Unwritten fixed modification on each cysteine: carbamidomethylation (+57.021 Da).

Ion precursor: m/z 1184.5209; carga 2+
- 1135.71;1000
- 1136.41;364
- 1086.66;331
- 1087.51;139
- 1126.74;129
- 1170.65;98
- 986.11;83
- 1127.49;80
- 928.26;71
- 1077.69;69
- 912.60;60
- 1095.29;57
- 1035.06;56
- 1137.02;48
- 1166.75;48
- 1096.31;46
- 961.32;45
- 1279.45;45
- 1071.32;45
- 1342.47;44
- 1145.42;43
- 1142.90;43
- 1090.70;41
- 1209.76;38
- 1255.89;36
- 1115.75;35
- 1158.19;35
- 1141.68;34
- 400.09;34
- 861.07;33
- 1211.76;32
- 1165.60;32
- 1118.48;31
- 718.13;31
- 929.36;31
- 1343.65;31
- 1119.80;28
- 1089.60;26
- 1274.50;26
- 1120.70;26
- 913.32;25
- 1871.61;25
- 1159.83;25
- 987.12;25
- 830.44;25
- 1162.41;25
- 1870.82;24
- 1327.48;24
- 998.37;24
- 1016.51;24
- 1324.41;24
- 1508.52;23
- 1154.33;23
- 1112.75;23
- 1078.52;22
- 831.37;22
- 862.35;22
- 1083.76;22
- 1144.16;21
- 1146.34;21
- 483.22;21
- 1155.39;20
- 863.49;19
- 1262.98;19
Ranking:
1) GIEFPMADLDALS[Phospho]PIHT[Phospho]PQR, 0.99
Modifications: phosphorylation on S13 and phosphorylation on T17 | Molecular formula: C98H156N26O36P2S | Calculated monoisotopic mass: 2367.0372 Da | Explained intensity: 41% | Taxon: Mus musculus | Measured neutral mass: 2367.027 Da | Order not shown by the fragments: G1-E3, P5-D10, A11-L12, P14-T17, P18-R20
Marked peaks: y(3) 400.09 | y(7) 928.26 | y(8) 1095.29 | y(10) 1279.45 | y(16)^2+ 961.32 | y(17)^2+ 1035.06 | y(4)-98 483.22 | y(7)-98 830.44 | y(17)-98^2+ 986.11 | b(10)-18 1071.32 | b(13)-98 1342.47 | b(17)-98 1870.82 | prec-98^2+ 1135.71 | y(7) iso1 929.36 | y(8) iso1 1096.31 | b(13)-98 iso1 1343.65

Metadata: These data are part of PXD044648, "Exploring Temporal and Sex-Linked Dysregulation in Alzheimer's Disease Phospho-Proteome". Species of origin: Mus musculus. Sample conditions: material: hippocampus; time: 9 months of age; extract: TiO2-enriched phosphopeptides. Proteolytic enzyme: trypsin. Data were collected with CID fragmentation on LTQ Orbitrap Elite. Fragment tolerance: 0.5 m/z.